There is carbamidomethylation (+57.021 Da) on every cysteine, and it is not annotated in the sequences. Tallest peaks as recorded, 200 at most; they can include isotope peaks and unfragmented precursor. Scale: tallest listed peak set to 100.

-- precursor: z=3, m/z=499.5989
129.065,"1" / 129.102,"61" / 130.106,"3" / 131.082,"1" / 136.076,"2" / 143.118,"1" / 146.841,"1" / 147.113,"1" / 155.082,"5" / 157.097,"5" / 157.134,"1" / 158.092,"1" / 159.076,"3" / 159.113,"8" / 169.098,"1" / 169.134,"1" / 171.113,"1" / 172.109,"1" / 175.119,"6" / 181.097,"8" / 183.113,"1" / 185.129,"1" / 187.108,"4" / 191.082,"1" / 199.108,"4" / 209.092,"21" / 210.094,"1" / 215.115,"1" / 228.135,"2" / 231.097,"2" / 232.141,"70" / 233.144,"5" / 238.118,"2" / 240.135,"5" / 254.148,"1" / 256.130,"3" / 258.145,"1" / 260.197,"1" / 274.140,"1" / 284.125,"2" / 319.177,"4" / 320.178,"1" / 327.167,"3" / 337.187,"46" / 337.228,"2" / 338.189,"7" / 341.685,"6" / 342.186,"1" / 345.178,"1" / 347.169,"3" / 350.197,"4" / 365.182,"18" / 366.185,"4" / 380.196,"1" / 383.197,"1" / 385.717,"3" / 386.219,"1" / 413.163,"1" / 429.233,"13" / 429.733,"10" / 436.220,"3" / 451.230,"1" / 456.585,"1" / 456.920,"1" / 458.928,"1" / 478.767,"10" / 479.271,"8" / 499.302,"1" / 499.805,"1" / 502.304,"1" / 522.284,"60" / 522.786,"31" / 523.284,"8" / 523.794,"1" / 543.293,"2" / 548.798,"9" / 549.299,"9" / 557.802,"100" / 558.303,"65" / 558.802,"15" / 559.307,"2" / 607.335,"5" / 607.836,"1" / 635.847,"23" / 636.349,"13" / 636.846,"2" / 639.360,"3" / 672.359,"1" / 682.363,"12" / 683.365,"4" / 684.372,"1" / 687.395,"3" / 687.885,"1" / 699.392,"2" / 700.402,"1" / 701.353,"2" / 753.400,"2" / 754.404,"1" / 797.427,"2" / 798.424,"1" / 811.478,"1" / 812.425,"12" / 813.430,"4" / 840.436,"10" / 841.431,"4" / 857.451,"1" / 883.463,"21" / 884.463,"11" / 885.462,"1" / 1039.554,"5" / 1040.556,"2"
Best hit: EPGVASVSAPVRDGR
P(correct): 0.99
Molecular formula: C62H105N21O22
Calculated mass: 1495.7743 Da
Mass error: +0.4 ppm
Matched intensity: 80%
Bond coverage: 12 of 14
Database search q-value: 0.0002
Precursor neutral mass: 1495.775 Da
Matched peaks: y1 = 175.12; y2 = 232.14; y3 = 347.17; y6 = 699.39; y6++ = 350.20; y7++ = 385.72; y8++ = 429.23; y9++ = 478.77; y10++ = 522.28; y11++ = 557.80; y12++ = 607.34; y13++ = 635.85; y14+++ = 456.59; b3 = 284.13; b4 = 383.20; y1-NH3 = 158.09; y2-NH3 = 215.12; y6-NH3 = 682.36; y6-NH3++ = 341.69; y7-NH3 = 753.40; y8-NH3 = 840.44; y11-H2O++ = 548.80; b2-H2O = 209.09; b4-H2O = 365.18; b5-H2O = 436.22; a2 = 199.11; a3 = 256.13; internal GV-CO = 129.10; internal AS-CO = 131.08; internal VA-CO = 143.12; internal PG = 155.08; internal GV = 157.10; internal AS = 159.08; internal SV-CO = 159.11; internal AP = 169.10; internal VA = 171.11; internal SV = 187.11; internal GVA = 228.14; internal VAS-H2O = 240.14; internal PGV = 254.15; internal VAS = 258.15; internal SVS = 274.14; internal ASVS = 345.18; internal GV-CO 13C = 130.11; b2-H2O 13C = 210.09; y2 13C = 233.14; y6-NH3++ 13C = 342.19; b4-H2O 13C = 366.19; y7++ 13C = 386.22; y8++ 13C = 429.73; y14+++ 13C = 456.92; y9++ 13C = 479.27; y10++ 13C = 522.79; y10++ 13C2 = 523.28; y10++ 13C3 = 523.79; y11-H2O++ 13C = 549.30; y11++ 13C = 558.30; y11++ 13C2 = 558.80; y11++ 13C3 = 559.31; y12++ 13C = 607.84; y13++ 13C = 636.35; y13++ 13C2 = 636.85; y6-NH3 13C = 683.37; y6-NH3 13C2 = 684.37; y6 13C = 700.40; y7-NH3 13C = 754.40; y8-NH3 13C = 841.43

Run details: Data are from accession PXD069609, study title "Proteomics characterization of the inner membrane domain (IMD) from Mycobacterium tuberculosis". The sample was sourced from Mycobacterium tuberculosis TBR27. Sample details: material: inner membrane domain fraction; medium: Middlebrook 7H9 with OADC. Protease for the digest: trypsin. Data acquired on Q Exactive.